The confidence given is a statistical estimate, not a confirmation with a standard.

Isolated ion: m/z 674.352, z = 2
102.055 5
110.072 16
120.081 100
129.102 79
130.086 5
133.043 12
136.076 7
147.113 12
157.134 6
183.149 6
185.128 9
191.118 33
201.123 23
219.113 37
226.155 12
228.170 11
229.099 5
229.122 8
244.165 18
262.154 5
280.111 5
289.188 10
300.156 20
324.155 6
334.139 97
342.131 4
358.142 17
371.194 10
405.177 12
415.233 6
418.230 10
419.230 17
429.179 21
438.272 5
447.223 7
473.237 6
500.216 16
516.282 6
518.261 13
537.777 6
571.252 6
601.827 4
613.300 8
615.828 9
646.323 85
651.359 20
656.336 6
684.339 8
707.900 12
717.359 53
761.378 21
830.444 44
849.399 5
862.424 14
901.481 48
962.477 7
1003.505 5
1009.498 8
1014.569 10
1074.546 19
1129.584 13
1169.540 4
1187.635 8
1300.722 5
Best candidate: FADIALAPMEAAK
Confidence: 99%
Formula: C61H98N14O18S
Calculated monoisotopic mass: 1346.6904 Da
Share of listed intensity explained: 72%
From protein: Solute carrier family 25 member 3 (Slc25a3, Q8VEM8)
Position in protein: 170-182
Protein's organism: Mus musculus
Order not fixed by the main ion series: F1-A2, P8-M9
Annotation: 102.06 is imm(E) | 120.08 is imm(F) | 129.10 is y1-H2O | 130.09 is y1-NH3 | 147.11 is y1 | 157.13 is int(IA-CO) | 185.13 is int(IA) | 191.12 is a2 | 201.12 is y2-NH3 | 219.11 is b2 | 229.10 is int(PM) | 289.19 is y3 | 300.16 is int(ADI) | 334.14 is b3 | 358.14 is int(PME) | 371.19 is int(ADIA) | 418.23 is y4 | 419.23 is a4 | 429.18 is int(APME) | 447.22 is b4 | 500.22 is int(PMEAA) | 518.26 is b5 | 646.32 is y6 | 717.36 is y7 | 830.44 is y8 | 901.48 is y9 | 1014.57 is y10 | 1129.58 is y11

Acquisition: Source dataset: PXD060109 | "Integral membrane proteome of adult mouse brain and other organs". The specimen is from Mus musculus. Recorded for this sample: genotype: wild type; material: heart; extract: integral membrane fraction (carbonate-extracted); time: adult. Digestion of the proteins employed trypsin.